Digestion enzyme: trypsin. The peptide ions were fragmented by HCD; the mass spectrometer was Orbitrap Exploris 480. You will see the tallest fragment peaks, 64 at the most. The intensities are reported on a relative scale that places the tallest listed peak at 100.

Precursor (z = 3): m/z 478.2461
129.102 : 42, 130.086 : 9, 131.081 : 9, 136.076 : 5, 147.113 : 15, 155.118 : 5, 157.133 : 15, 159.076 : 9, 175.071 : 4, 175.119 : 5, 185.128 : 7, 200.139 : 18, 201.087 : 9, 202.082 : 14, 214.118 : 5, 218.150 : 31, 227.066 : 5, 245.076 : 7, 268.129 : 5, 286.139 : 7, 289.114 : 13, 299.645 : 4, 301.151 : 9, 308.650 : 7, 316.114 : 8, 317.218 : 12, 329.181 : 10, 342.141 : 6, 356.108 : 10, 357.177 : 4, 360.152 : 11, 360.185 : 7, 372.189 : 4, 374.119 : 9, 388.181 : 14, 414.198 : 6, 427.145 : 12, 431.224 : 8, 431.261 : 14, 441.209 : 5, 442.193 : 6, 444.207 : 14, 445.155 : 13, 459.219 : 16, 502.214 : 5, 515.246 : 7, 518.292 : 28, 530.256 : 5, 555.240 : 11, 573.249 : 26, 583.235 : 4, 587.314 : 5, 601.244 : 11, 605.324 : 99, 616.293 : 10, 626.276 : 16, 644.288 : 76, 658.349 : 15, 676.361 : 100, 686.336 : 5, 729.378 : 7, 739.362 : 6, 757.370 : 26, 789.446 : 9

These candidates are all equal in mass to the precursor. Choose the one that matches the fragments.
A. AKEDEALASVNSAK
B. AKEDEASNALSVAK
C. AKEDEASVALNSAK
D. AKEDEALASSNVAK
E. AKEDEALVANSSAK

AKEDEALASSNVAK, candidate D. Matched ions (b and y): 12 for A, 10 for B, 8 for C, 14 for D and 10 for E.

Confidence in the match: confident, 99%
Fragment assignments: 129.102 = y1-H2O, 130.086 = y1-NH3, 131.081 = int(AS-CO), 147.113 = y1, 157.133 = int(AL-CO), 159.076 = int(AS), 175.071 = int(SS), 185.128 = int(AL), 200.139 = b2, 201.087 = int(EA), 202.082 = int(SN), 214.118 = int(NV), 218.150 = y2, 227.066 = int(ED-H2O), 245.076 = int(ED), 289.114 = int(SSN), 301.151 = int(SNV), 316.114 = int(DEA), 317.218 = y3, 329.181 = b3, 356.108 = int(EDE-H2O), 360.152 = int(ASSN), 372.189 = int(SNVA), 374.119 = int(EDE), 388.181 = int(SSNV), 431.261 = y4, 444.207 = b4, 445.155 = int(EDEA), 502.214 = int(KEDE), 518.292 = y5, 555.240 = b5-H2O, 573.249 = b5, 587.314 = y6-H2O, 605.324 = y6, 616.293 = a6, 626.276 = b6-H2O, 644.288 = b6, 658.349 = y7-H2O, 676.361 = y7, 729.378 = a7, 739.362 = b7-H2O, 757.370 = b7, 789.446 = y8